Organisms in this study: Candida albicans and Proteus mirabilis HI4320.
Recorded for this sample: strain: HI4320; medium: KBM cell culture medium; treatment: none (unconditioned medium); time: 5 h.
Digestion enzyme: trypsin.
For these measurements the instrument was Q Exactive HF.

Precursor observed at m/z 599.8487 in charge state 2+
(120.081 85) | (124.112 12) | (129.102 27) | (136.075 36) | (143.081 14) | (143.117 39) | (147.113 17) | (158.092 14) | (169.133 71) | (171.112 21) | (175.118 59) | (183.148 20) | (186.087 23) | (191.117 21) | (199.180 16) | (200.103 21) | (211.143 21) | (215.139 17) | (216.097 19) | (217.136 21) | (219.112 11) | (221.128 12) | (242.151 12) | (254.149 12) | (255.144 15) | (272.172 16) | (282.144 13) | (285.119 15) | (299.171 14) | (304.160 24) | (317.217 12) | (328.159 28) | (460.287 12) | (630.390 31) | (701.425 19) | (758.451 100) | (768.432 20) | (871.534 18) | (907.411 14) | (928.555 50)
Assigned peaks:
ion	m/z
y_1 +R	175.118
y_4 +LTA	460.287
y_6 +GL	630.390
y_7 +A	701.425
y_8 +G	758.451
y_9 +I	871.534
y_10 +G	928.555
b_2 +AA	143.081
b_4 +QG	328.159
y_1-NH3	158.092
int(GAG)	186.087
int(IGA)	242.151
int(QGI)	299.171
Proposed peptide: AAQGIGAGLLTAR (almost certain, 99%)
Modifications: none
Calculated monoisotopic mass: 1197.6830 Da
Precursor error: -0.1 ppm
Taxon: Proteus mirabilis